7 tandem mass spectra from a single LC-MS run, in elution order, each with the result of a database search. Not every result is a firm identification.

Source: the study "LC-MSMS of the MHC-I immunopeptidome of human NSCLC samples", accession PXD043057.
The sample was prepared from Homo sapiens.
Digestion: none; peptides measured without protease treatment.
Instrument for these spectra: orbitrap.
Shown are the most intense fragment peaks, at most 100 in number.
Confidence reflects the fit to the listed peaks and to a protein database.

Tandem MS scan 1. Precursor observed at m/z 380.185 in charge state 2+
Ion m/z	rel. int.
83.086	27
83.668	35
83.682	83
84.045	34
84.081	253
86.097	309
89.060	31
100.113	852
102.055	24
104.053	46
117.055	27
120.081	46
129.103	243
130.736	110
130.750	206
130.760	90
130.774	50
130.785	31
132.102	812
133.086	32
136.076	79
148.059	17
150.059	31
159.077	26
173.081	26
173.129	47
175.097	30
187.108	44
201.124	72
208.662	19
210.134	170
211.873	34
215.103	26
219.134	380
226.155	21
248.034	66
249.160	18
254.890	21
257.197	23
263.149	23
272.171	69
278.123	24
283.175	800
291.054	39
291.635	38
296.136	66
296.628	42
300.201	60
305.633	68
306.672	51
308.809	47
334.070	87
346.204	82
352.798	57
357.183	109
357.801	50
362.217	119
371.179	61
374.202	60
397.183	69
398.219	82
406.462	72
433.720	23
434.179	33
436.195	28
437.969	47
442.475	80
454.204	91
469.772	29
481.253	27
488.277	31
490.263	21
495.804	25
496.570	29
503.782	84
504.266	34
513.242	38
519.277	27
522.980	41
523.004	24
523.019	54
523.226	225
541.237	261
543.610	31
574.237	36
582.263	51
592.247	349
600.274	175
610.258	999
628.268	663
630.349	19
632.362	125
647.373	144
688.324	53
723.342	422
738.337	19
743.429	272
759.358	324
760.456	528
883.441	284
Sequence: ASHTGSSL
Confidence in the match: 99%
PTMs: none
Chemical formula: C30H50N10O13
Monoisotopic mass: 758.3559 Da
Bonds covered: 7 of 7
Measured neutral mass: 758.355 Da
Order not shown by the fragments: none
Peak identities:
86.097: imm L/I
132.102: y(1)
159.077: b(2)
201.124: y(2)-H2O
219.134: y(2)
278.123: b(3)-H2O
296.136: b(3)
305.633: b(7)-H2O++
371.179: prec-H2O++
397.183: b(4)
436.195: b(5)-H2O
454.204: b(5)
513.242: a(6)
523.226: b(6)-H2O
541.237: b(6)
600.274: a(7)
610.258: b(7)-H2O
628.268: b(7)
688.324: y(7)

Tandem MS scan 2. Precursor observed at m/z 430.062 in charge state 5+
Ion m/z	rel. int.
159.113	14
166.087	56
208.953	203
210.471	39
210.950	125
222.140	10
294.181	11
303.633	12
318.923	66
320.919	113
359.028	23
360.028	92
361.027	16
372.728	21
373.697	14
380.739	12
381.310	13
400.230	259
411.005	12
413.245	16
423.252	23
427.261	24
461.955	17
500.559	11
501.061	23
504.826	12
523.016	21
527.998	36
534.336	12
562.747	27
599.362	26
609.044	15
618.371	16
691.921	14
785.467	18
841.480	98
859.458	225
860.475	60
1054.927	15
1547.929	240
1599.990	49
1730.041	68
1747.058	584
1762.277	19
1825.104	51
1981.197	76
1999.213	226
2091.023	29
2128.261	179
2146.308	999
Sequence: RKDAKSVKIKKNKDNVKF
Confidence in the match: 90%
PTMs: none
Chemical formula: C95H168N30O26
Monoisotopic mass: 2145.2746 Da
Bonds covered: 5 of 17
Measured neutral mass: 2145.274 Da
Order not shown by the fragments: R1-D3, A4-K5, S6-V7, K8-V16
Peak identities:
166.087: y(1)
294.181: y(2)
400.230: b(3)
504.826: b(9)-H2O++
599.362: b(5)
618.371: b(16)+++
785.467: b(7)
1547.929: y(13)
1730.041: y(15)-NH3
1747.058: y(15)
1981.197: b(17)

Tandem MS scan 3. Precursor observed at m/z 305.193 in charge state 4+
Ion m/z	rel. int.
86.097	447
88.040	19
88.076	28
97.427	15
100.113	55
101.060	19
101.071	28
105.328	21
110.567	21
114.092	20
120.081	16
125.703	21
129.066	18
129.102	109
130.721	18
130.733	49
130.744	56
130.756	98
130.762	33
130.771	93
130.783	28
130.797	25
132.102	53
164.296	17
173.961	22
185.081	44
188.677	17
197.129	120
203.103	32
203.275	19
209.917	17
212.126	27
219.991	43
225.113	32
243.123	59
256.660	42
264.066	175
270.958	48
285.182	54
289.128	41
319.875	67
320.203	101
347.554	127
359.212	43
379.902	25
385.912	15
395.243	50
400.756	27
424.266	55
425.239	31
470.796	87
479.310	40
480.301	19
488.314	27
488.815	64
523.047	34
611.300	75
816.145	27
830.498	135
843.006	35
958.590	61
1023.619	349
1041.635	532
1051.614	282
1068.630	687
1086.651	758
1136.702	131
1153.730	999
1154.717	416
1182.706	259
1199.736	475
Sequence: QRLRYIKQL
Confidence in the match: 75%
Measured neutral mass: 1216.743 Da
Peak identities:
86.097: imm L/I
101.071: a(1)
114.092: y(1)-H2O
132.102: y(1)
320.203: b(7)+++
359.212: b(5)++
470.796: b(7)-H2O++
830.498: b(6)
958.590: b(7)
1086.651: b(8)

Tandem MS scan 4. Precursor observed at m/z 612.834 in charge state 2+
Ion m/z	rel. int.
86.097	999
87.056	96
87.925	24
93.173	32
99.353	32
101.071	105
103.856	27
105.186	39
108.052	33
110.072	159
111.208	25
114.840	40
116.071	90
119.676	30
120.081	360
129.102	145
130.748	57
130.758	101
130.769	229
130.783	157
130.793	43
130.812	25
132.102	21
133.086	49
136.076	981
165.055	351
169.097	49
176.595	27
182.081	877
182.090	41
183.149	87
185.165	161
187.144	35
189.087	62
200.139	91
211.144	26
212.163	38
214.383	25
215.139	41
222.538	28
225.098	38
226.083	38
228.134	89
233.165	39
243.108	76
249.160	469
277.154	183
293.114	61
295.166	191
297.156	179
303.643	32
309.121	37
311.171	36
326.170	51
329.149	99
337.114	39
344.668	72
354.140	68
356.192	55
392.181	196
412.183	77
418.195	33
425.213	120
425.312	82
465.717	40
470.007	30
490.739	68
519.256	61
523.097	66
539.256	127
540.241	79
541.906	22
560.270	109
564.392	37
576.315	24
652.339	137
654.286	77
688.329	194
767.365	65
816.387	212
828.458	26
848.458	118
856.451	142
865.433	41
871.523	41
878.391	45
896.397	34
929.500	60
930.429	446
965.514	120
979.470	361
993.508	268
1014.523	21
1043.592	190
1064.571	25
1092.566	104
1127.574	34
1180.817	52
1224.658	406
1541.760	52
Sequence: PLDHLKPLEY
Confidence in the match: 80%
Measured neutral mass: 1223.653 Da
Peak identities:
86.097: imm L/I
110.072: imm H
136.076: imm Y
182.081: y(1)
183.149: a(2)
211.144: b(2)
293.114: y(2)-H2O
326.170: b(3)
576.315: b(5)
1014.523: y(8)
1043.592: b(9)
1224.658: prec

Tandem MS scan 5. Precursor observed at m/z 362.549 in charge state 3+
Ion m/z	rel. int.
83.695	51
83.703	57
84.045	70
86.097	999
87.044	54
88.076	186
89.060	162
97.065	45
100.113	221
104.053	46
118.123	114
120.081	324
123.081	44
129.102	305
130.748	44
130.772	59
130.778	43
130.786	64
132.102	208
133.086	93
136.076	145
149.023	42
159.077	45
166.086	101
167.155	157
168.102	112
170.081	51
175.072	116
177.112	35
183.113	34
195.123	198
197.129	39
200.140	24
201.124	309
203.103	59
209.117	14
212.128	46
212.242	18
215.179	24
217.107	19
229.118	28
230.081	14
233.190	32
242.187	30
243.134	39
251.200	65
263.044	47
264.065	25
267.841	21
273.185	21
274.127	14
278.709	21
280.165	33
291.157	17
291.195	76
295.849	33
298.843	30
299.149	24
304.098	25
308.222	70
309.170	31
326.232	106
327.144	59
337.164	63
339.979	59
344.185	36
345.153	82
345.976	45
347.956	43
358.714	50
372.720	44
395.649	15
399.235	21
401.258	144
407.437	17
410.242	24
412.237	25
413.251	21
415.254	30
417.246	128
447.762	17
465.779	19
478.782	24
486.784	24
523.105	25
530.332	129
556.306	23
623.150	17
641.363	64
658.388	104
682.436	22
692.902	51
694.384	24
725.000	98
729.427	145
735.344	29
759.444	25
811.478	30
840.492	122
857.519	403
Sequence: DLKAQLREL
Confidence in the match: 99%
PTMs: none
Chemical formula: C47H84N14O15
Monoisotopic mass: 1084.6241 Da
Bonds covered: 7 of 8
Measured neutral mass: 1084.625 Da
Order not shown by the fragments: D1-L2
Peak identities:
84.045: imm E-H2O
86.097: imm L/I
132.102: y(1)
201.124: a(2)
229.118: b(2)
243.134: y(2)-H2O
399.235: y(3)-H2O
410.242: b(4)-H2O
413.251: b(7)++
417.246: y(3)
530.332: y(4)
556.306: b(5)
641.363: y(5)-NH3
658.388: y(5)
729.427: y(6)
840.492: y(7)-NH3
857.519: y(7)

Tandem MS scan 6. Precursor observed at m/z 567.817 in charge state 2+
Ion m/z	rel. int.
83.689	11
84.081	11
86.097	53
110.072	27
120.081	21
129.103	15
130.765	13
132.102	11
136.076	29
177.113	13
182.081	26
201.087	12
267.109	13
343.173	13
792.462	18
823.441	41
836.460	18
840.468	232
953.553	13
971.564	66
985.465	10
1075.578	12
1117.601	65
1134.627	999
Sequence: RADRLLDLY
Confidence in the match: 85%
Close rivals: ARDALAKNLY (10%)
The evidence is split between these peptides.
PTMs: none
Chemical formula: C50H83N15O15
Monoisotopic mass: 1133.6193 Da
Bonds covered: 3 of 8
Measured neutral mass: 1133.619 Da
Order not shown by the fragments: R1-D3, R4-D7
Peak identities (top candidate):
86.097: imm L/I
136.076: imm Y
182.081: y(1)
343.173: b(3)
792.462: y(6)
823.441: b(7)-NH3
840.468: b(7)
953.553: b(8)
1134.627: prec

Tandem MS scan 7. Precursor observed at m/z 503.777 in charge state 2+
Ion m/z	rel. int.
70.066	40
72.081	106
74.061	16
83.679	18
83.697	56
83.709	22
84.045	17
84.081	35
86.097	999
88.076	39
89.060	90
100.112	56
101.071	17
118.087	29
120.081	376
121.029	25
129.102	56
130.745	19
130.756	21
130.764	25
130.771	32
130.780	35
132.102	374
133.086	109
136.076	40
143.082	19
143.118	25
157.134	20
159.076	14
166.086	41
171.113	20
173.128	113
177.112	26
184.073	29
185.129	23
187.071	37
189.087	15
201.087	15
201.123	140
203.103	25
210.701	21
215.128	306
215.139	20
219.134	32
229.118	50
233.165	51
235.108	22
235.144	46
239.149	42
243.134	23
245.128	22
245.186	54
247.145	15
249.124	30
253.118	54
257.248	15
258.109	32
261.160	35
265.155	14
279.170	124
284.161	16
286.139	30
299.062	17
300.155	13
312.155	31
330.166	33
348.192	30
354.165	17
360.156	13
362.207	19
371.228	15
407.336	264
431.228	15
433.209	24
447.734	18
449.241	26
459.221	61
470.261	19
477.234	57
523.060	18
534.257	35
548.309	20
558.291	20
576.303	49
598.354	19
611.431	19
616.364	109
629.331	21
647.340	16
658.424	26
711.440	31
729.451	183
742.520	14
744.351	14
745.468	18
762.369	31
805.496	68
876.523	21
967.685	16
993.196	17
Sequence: VETFVADIL
Confidence in the match: 99%
PTMs: none
Chemical formula: C47H75N9O15
Monoisotopic mass: 1005.5383 Da
Bonds covered: 7 of 8
Measured neutral mass: 1005.539 Da
Order not shown by the fragments: V1-E2
Peak identities:
72.081: imm V
74.061: imm T
84.045: imm E-H2O
86.097: imm L/I
120.081: imm F
132.102: y(1)
143.118: int(VA-CO)
159.076: int(AD-CO)
171.113: int(VA)
187.071: int(AD)
201.123: a(2)
229.118: b(2)
245.186: y(2)
247.145: int(FV)
249.124: int(TF)
286.139: int(VAD)
300.155: int(ADI)
312.155: b(3)-H2O
330.166: b(3)
348.192: int(TFV)
433.209: int(FVAD)
449.241: a(4)
459.221: b(4)-H2O
477.234: b(4)
548.309: a(5)
558.291: b(5)-H2O
576.303: b(5)
629.331: b(6)-H2O
647.340: b(6)
744.351: b(7)-H2O
762.369: b(7)